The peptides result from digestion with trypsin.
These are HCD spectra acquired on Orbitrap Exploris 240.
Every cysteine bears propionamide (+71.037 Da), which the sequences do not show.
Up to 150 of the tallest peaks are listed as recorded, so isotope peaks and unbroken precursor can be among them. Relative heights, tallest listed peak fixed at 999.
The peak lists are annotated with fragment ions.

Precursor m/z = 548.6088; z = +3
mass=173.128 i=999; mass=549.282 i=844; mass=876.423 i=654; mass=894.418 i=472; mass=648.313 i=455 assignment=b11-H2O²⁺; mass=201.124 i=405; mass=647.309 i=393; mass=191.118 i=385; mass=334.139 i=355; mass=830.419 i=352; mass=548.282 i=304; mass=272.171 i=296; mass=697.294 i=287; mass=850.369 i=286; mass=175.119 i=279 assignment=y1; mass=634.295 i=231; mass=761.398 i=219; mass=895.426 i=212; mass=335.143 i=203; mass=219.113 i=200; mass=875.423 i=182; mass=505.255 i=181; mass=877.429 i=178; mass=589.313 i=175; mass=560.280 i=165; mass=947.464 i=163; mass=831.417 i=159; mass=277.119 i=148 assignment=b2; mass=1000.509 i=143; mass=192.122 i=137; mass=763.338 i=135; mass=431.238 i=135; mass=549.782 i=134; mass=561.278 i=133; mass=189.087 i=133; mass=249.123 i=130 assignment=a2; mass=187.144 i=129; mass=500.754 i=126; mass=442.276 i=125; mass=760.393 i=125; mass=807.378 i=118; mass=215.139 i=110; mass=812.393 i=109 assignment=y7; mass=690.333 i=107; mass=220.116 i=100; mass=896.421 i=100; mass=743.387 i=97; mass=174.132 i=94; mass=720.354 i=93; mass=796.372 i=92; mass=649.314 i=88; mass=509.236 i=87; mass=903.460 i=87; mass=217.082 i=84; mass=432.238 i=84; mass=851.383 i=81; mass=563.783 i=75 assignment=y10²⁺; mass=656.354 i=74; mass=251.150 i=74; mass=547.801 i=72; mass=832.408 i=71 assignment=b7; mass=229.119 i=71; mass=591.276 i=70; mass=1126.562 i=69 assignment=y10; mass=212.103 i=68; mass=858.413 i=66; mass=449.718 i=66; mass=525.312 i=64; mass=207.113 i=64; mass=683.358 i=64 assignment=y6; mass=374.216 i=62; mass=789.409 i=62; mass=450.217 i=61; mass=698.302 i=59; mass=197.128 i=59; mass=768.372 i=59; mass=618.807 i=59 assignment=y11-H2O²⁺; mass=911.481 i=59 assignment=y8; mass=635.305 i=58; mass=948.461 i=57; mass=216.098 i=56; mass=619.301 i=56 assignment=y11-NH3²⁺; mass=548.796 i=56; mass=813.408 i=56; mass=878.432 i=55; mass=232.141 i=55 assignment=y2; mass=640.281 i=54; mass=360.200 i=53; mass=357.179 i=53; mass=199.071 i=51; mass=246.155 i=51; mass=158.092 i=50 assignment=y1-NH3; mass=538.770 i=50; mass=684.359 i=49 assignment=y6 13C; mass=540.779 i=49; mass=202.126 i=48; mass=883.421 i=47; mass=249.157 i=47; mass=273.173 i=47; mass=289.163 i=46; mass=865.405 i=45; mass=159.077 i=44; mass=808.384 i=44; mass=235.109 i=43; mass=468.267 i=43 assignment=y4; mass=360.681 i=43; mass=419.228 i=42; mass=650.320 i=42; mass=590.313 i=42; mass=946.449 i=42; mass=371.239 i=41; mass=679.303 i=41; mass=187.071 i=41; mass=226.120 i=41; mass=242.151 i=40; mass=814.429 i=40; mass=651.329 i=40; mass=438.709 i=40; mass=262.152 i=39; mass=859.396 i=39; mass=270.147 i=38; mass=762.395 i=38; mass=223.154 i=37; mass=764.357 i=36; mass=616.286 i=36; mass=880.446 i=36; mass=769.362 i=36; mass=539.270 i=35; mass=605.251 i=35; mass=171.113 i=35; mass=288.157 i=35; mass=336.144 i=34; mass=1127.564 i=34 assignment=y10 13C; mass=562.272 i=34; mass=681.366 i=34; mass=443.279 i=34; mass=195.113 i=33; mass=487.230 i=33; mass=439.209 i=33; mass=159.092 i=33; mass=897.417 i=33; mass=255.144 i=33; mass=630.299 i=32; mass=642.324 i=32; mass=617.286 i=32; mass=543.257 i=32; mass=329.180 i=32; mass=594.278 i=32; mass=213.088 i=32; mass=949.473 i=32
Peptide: FEIQSQVESQHVGR, 0.90
Calculated monoisotopic mass: 1642.8063 Da
Cleavages seen: 8 of 13
Precursor neutral mass: 1642.805 Da
Order taken from the database: F1-E2, I3-Q4, S5-Q6, S9-Q10, H11-V12
Probable co-eluting peptide: FADLSEAANR (2+), giving 219.113 (b2); 289.163 (y2); 334.139 (b3); 360.200 (y3); 431.238 (y4); 560.280 (y5); 647.309 (y6); 760.393 (y7); 875.423 (y8)